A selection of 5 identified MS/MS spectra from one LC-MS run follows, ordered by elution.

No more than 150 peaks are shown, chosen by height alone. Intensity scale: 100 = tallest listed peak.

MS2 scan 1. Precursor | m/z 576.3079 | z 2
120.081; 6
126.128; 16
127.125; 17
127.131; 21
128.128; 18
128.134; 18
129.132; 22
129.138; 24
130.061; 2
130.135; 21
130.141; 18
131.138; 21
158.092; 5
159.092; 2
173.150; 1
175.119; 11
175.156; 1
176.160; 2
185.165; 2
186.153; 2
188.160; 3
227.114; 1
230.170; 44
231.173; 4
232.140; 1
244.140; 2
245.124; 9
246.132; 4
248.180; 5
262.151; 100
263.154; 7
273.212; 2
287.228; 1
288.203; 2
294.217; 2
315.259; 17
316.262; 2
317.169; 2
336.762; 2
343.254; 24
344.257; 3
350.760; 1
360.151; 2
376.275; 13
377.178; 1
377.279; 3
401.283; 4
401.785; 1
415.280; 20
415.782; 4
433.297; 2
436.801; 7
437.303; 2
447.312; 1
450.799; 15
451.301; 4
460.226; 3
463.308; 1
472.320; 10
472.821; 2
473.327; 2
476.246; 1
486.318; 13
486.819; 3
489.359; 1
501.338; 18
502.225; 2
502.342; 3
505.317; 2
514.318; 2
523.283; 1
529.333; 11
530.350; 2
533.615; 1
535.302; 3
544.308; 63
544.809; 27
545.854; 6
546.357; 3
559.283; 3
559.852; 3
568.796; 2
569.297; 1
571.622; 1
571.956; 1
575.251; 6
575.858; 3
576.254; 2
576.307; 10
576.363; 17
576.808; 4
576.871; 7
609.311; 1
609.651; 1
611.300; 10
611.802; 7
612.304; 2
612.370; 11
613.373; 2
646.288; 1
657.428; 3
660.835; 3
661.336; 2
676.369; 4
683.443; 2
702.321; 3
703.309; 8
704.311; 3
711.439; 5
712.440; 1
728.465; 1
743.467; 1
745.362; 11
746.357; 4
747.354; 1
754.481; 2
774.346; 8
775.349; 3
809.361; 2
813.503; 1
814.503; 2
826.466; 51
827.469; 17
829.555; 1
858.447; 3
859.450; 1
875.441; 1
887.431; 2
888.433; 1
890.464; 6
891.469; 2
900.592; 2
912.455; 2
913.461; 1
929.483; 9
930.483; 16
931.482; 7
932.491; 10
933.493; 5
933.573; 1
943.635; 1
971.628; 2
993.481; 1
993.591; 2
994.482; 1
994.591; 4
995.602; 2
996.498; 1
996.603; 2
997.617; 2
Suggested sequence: [TMT6plex]-IWM[Oxidation]VDSR
Certainty: confident
Mass error: +0.4 ppm
Interpreted peaks:
  126.128 reporter
  127.125 reporter
  127.131 reporter
  128.128 reporter
  128.134 reporter
  129.132 reporter
  129.138 reporter
  130.135 reporter
  130.141 reporter
  131.138 reporter
  158.092 y1-NH3
  159.092 immonium W
  175.119 y1
  230.170 tag ion
  231.173 tag ion+i
  244.140 y2-H2O
  245.124 y2-NH3
  262.151 y2
  263.154 y2+i
  315.259 a1
  316.262 a1+i
  343.254 b1
  344.257 b1+i
  360.151 y3-NH3
  377.178 y3
  476.246 y4
  501.338 a2
  502.342 a2+i
  529.333 b2
  544.308 p-CH4SO(2+)
  544.809 p-CH4SO(2+)+i
  559.283 y5-CH4SO
  576.307 p(2+)
  576.808 p(2+)+i
  612.370 b3-CH4SO
  613.373 b3-CH4SO+i
  676.369 b3
  711.439 b4-CH4SO
  712.440 b4-CH4SO+i
  745.362 y6-CH4SO
  809.361 y6
  826.466 b5-CH4SO
  827.469 b5-CH4SO+i
  890.464 b5
  891.469 b5+i

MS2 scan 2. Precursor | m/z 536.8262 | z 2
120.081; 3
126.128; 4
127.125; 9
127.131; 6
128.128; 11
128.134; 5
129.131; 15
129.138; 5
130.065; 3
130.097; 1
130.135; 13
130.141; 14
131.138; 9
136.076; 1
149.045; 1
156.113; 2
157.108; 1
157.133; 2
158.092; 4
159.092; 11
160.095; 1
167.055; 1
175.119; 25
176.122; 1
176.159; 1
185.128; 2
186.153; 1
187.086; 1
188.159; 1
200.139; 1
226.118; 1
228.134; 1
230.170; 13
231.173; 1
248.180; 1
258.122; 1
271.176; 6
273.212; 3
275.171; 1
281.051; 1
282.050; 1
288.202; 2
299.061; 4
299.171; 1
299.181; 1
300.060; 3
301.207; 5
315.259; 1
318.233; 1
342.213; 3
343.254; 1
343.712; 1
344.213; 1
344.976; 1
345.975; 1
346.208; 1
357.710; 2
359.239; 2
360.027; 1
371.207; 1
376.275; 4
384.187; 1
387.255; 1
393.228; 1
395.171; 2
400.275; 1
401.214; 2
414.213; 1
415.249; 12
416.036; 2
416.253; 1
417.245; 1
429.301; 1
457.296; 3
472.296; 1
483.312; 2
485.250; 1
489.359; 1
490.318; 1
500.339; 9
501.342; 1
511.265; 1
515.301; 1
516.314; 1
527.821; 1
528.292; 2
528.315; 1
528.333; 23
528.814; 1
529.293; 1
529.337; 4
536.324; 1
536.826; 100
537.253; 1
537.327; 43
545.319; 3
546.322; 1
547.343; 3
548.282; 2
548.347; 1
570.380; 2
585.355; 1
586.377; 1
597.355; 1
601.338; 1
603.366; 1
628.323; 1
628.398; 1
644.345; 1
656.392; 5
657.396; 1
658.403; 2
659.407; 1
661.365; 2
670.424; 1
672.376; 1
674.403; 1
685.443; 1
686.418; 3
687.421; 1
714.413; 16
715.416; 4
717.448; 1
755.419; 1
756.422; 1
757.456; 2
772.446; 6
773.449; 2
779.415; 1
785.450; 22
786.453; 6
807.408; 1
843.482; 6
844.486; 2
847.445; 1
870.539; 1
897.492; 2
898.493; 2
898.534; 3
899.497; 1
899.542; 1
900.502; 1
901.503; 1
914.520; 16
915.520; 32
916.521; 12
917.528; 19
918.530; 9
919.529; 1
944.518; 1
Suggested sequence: [TMT6plex]-ANIWALR
Certainty: confident
Mass error: -1.3 ppm
Interpreted peaks:
  126.128 reporter
  127.125 reporter
  127.131 reporter
  128.128 reporter
  128.134 reporter
  129.131 reporter
  129.138 reporter
  130.135 reporter
  130.141 reporter
  131.138 reporter
  157.108 y1-H2O
  157.133 int. AL-CO
  158.092 y1-NH3
  159.092 immonium W
  160.095 immonium W+i
  175.119 y1
  176.122 y1+i
  185.128 int. AL
  200.139 int. NI-CO
  228.134 int. NI
  230.170 tag ion
  231.173 tag ion+i
  258.122 int. WA
  271.176 y2-NH3
  273.212 a1
  288.202 y2
  301.207 b1
  342.213 y3-NH3
  359.239 y3
  371.207 int. IWA
  387.255 a2
  414.213 int. NIW
  415.249 b2
  416.253 b2+i
  485.250 int. NIWA
  500.339 a3
  501.342 a3+i
  527.821 p-H2O(2+)
  528.292 y4-NH3
  528.315 p-NH3(2+)
  528.333 b3
  528.814 p-NH3(2+)+i
  529.337 b3+i
  536.826 p(2+)
  537.327 p(2+)+i
  545.319 y4
  546.322 y4+i
  658.403 y5
  659.407 y5+i
  686.418 a4
  687.421 a4+i
  714.413 b4
  715.416 b4+i
  755.419 y6-NH3
  756.422 y6-NH3+i
  757.456 a5
  772.446 y6
  773.449 y6+i
  785.450 b5
  786.453 b5+i
  870.539 a6
  898.534 b6
  899.542 b6+i

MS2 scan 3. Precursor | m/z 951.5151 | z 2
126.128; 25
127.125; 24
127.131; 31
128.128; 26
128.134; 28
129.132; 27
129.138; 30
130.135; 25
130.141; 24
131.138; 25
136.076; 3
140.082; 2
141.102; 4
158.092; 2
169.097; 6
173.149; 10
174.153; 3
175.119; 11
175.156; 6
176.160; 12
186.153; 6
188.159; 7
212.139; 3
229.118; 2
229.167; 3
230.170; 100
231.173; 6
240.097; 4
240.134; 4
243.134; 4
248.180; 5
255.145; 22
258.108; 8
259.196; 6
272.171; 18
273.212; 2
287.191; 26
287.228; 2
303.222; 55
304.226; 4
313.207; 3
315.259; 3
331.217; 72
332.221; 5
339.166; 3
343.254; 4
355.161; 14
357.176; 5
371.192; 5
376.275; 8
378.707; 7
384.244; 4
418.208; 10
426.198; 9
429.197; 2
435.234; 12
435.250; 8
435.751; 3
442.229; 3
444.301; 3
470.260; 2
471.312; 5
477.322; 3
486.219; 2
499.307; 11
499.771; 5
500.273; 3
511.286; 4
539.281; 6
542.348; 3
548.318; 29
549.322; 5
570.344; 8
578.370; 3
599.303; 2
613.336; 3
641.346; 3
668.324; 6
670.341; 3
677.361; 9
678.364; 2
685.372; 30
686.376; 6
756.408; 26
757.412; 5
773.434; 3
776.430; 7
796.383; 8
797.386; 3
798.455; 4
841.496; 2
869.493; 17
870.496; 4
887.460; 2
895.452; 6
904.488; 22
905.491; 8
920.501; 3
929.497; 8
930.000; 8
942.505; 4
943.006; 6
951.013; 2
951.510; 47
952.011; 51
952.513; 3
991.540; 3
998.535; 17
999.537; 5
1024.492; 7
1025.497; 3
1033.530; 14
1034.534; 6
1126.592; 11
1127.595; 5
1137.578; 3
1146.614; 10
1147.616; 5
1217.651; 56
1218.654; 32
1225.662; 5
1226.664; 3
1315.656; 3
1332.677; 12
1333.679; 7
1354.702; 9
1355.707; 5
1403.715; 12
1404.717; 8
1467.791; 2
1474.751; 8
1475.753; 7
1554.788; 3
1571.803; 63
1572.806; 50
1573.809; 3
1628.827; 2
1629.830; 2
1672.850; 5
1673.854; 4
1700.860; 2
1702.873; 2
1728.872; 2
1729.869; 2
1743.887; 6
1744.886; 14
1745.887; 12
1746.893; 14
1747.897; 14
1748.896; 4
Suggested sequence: [TMT6plex]-TPAADALEQVEIYPR
Certainty: confident
Mass error: +3.1 ppm
Interpreted peaks:
  126.128 reporter
  127.125 reporter
  127.131 reporter
  128.128 reporter
  128.134 reporter
  129.132 reporter
  129.138 reporter
  130.135 reporter
  130.141 reporter
  131.138 reporter
  136.076 immonium Y
  141.102 int. PA-CO
  158.092 y1-NH3
  169.097 int. PA
  175.119 y1
  229.118 int. VE
  230.170 tag ion
  231.173 tag ion+i
  240.097 int. EQ-H2O
  240.134 int. PAA
  243.134 int. LE
  255.145 y2-NH3
  258.108 int. EQ
  272.171 y2
  303.222 a1
  304.226 a1+i
  331.217 b1
  332.221 b1+i
  339.166 int. EQV-H2O
  355.161 int. PAAD
  357.176 int. EQV
  371.192 int. LEQ
  418.208 y3-NH3
  426.198 int. PAADA
  429.197 int. DALE
  435.234 y3
  442.229 int. ALEQ
  470.260 int. LEQV
  471.312 a3
  486.219 int. EQVE
  499.307 b3
  539.281 int. PAADAL
  542.348 a4
  548.318 y4
  549.322 y4+i
  570.344 b4
  677.361 y5
  678.364 y5+i
  685.372 b5
  686.376 b5+i
  756.408 b6
  757.412 b6+i
  776.430 y6
  841.496 a7
  869.493 b7
  870.496 b7+i
  887.460 y7-NH3
  904.488 y7
  905.491 y7+i
  942.505 p-H2O(2+)
  943.006 p-NH3(2+)
  951.510 p(2+)
  952.011 p(2+)+i
  952.513 p(2+)+2i
  998.535 b8
  999.537 b8+i
  1033.530 y8
  1034.534 y8+i
  1126.592 b9
  1127.595 b9+i
  1146.614 y9
  1147.616 y9+i
  1217.651 y10
  1218.654 y10+i
  1225.662 b10
  1226.664 b10+i
  1315.656 y11-NH3
  1332.677 y11
  1333.679 y11+i
  1354.702 b11
  1355.707 b11+i
  1403.715 y12
  1404.717 y12+i
  1467.791 b12
  1474.751 y13
  1475.753 y13+i
  1554.788 y14-NH3
  1571.803 y14
  1572.806 y14+i
  1573.809 y14+2i
Probably co-isolated: [TMT6plex]-LTTNNFALGYTTK[TMT6plex] (2+), giving y1 376.275, b2 444.301, y2 477.322, y3 578.370, b5 773.434, y5 798.455, b6 920.501, b7 991.540

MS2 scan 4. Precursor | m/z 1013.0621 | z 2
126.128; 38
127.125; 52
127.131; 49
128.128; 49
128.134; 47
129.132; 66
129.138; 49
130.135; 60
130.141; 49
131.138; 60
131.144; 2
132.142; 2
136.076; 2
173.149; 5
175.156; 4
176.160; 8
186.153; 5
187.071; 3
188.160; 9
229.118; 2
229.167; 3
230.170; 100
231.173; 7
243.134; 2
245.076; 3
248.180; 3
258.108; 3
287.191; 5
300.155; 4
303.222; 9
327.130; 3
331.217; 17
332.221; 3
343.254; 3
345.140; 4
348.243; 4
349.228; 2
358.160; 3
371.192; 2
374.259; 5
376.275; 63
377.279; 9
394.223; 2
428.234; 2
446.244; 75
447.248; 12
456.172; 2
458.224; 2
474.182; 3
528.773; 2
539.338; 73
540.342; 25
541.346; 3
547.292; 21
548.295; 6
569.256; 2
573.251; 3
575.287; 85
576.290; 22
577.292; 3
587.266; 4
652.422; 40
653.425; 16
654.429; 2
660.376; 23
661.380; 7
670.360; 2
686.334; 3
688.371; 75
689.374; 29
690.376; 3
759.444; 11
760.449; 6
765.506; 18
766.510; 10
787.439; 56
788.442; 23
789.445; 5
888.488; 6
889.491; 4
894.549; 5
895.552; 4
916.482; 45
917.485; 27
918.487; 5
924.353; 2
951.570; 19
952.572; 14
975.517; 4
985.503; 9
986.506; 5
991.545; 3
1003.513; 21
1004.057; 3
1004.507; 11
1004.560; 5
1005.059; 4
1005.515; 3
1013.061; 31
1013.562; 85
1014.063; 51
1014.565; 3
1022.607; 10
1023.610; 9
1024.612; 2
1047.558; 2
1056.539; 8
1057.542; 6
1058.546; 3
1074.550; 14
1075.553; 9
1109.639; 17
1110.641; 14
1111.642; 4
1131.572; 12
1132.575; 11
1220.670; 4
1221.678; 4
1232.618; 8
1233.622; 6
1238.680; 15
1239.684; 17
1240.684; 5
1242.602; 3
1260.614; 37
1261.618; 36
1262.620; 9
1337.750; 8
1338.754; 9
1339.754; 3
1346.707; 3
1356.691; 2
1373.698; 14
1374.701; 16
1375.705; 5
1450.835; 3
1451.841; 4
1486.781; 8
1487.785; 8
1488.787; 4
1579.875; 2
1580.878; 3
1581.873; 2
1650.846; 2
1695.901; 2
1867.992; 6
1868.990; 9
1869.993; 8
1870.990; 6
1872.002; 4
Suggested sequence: [TMT6plex]-TDELVESAGEIIYK[TMT6plex]
Certainty: confident
Mass error: +0.6 ppm
Interpreted peaks:
  126.128 reporter
  127.125 reporter
  127.131 reporter
  128.128 reporter
  128.134 reporter
  129.132 reporter
  129.138 reporter
  130.135 reporter
  130.141 reporter
  131.138 reporter
  131.144 reporter
  132.142 reporter+i
  136.076 immonium Y
  187.071 int. GE
  229.118 int. VE
  230.170 tag ion
  231.173 tag ion+i
  243.134 int. EL
  245.076 int. DE
  258.108 int. AGE
  300.155 int. GEI
  303.222 a1
  331.217 b1
  332.221 b1+i
  345.140 int. ESAG
  358.160 int. DEL
  371.192 int. AGEI
  376.275 y1
  377.279 y1+i
  428.234 b2-H2O
  446.244 b2
  447.248 b2+i
  539.338 y2
  540.342 y2+i
  541.346 y2+2i
  547.292 a3
  548.295 a3+i
  575.287 b3
  576.290 b3+i
  577.292 b3+2i
  652.422 y3
  653.425 y3+i
  654.429 y3+2i
  660.376 y10-H2O(2+)
  670.360 b4-H2O
  688.371 b4
  689.374 b4+i
  690.376 b4+2i
  759.444 a5
  760.449 a5+i
  765.506 y4
  766.510 y4+i
  787.439 b5
  788.442 b5+i
  789.445 b5+2i
  888.488 a6
  889.491 a6+i
  894.549 y5
  895.552 y5+i
  916.482 b6
  917.485 b6+i
  918.487 b6+2i
  951.570 y6
  952.572 y6+i
  975.517 a7
  985.503 b7-H2O
  986.506 b7-H2O+i
  1003.513 b7
  1004.057 p-H2O(2+)
  1004.560 p-H2O(2+)+i
  1005.059 p-H2O(2+)+2i
  1013.061 p(2+)
  1022.607 y7
  1023.610 y7+i
  1024.612 y7+2i
  1056.539 b8-H2O
  1057.542 b8-H2O+i
  1058.546 b8-H2O+2i
  1074.550 b8
  1075.553 b8+i
  1109.639 y8
  1110.641 y8+i
  1111.642 y8+2i
  1131.572 b9
  1132.575 b9+i
  1220.670 y9-H2O
  1221.678 y9-H2O+i
  1232.618 a10
  1233.622 a10+i
  1238.680 y9
  1239.684 y9+i
  1240.684 y9+2i
  1242.602 b10-H2O
  1260.614 b10
  1261.618 b10+i
  1262.620 b10+2i
  1337.750 y10
  1338.754 y10+i
  1339.754 y10+2i
  1373.698 b11
  1374.701 b11+i
  1375.705 b11+2i
  1450.835 y11
  1451.841 y11+i
  1486.781 b12
  1487.785 b12+i
  1488.787 b12+2i
  1579.875 y12
  1580.878 y12+i
  1581.873 y12+2i

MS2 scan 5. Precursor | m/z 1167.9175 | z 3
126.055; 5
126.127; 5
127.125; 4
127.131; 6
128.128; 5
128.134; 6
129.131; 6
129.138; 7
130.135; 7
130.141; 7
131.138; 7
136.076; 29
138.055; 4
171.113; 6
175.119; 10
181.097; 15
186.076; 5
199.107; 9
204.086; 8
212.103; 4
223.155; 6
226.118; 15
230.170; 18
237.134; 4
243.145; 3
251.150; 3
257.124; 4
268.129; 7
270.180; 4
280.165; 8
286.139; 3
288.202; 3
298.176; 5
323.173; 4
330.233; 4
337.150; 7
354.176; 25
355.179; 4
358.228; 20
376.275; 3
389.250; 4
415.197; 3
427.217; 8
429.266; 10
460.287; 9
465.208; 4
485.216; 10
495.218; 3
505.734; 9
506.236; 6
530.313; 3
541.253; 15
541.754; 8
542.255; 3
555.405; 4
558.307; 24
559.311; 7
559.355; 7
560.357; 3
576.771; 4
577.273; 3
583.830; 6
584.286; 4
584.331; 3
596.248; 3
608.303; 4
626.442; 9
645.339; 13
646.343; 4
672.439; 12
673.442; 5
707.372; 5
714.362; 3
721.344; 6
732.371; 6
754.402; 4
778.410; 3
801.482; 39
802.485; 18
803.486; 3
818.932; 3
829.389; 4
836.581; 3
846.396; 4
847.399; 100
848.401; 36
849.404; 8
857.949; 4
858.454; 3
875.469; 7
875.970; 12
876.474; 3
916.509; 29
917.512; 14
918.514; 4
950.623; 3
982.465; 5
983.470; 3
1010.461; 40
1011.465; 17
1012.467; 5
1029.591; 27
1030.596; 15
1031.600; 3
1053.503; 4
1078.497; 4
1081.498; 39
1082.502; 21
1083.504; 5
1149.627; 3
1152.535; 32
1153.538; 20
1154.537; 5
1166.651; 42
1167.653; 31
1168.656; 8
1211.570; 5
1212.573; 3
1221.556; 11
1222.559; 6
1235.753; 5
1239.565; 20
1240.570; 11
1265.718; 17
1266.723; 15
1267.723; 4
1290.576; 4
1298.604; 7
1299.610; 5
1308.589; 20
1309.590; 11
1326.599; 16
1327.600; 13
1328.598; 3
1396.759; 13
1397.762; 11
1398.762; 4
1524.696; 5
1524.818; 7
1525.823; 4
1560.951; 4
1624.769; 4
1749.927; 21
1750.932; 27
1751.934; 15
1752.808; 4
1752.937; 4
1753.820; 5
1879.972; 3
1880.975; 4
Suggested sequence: [TMT6plex]-QAESSDYAASSPTVEPQQMVHIDELVATIR
Certainty: confident
Mass error: +0.3 ppm
Interpreted peaks:
  126.127 reporter
  127.125 reporter
  127.131 reporter
  128.128 reporter
  128.134 reporter
  129.131 reporter
  129.138 reporter
  130.135 reporter
  130.141 reporter
  131.138 reporter
  136.076 immonium Y
  171.113 int. VA
  175.119 y1
  181.097 int. PT-H2O
  199.107 int. PT
  223.155 int. HI-CO
  226.118 int. PQ
  230.170 tag ion
  237.134 int. VH
  251.150 int. HI
  257.124 int. QQ
  268.129 int. SPT-H2O
  280.165 int. PTV-H2O
  286.139 int. SPT
  288.202 y2
  298.176 int. PTV
  330.233 a1
  354.176 int. PQQ
  355.179 int. PQQ+i
  358.228 b1
  389.250 y3
  427.217 int. PTVE
  429.266 b2
  460.287 y4
  485.216 int. PQQM
  495.218 int. HIDE
  530.313 a3
  558.307 b3
  559.311 b3+i
  559.355 y5
  560.357 y5+i
  583.830 y10(2+)
  584.286 int. PQQMV
  584.331 y10(2+)+i
  645.339 b4
  646.343 b4+i
  672.439 y6
  673.442 y6+i
  714.362 b5-H2O
  721.344 int. PQQMVH
  732.371 b5
  754.402 y13-NH3(2+)
  801.482 y7
  802.485 y7+i
  803.486 y7+2i
  829.389 b6-H2O
  847.399 b6
  848.401 b6+i
  849.404 b6+2i
  875.469 y15(2+)
  875.970 y15(2+)+i
  876.474 y15(2+)+2i
  916.509 y8
  917.512 y8+i
  918.514 y8+2i
  982.465 a7
  983.470 a7+i
  1010.461 b7
  1011.465 b7+i
  1012.467 b7+2i
  1029.591 y9
  1030.596 y9+i
  1031.600 y9+2i
  1053.503 a8
  1081.498 b8
  1082.502 b8+i
  1083.504 b8+2i
  1149.627 y10-NH3
  1152.535 b9
  1153.538 b9+i
  1154.537 b9+2i
  1211.570 a10
  1212.573 a10+i
  1221.556 b10-H2O
  1222.559 b10-H2O+i
  1239.565 b10
  1240.570 b10+i
  1265.718 y11
  1266.723 y11+i
  1267.723 y11+2i
  1298.604 a11
  1299.610 a11+i
  1308.589 b11-H2O
  1309.590 b11-H2O+i
  1326.599 b11
  1327.600 b11+i
  1328.598 b11+2i
  1396.759 y12
  1397.762 y12+i
  1398.762 y12+2i
  1524.696 b13
  1524.818 y13
  1525.823 y13+i
  1749.927 y15
  1750.932 y15+i
  1751.934 y15+2i
  1752.808 b15
  1752.937 y15+3i
  1753.820 b15+i

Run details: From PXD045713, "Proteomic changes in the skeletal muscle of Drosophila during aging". Sampled organism(s): Drosophila melanogaster. Experimental condition: run type: fraction series; strain: w1118; material: thorax (skeletal muscle), male; mixed conditions: age 1 week and 8 weeks; fraction: 10. Proteolysis: trypsin. Mass spectrometer Orbitrap Fusion, fragmentation HCD.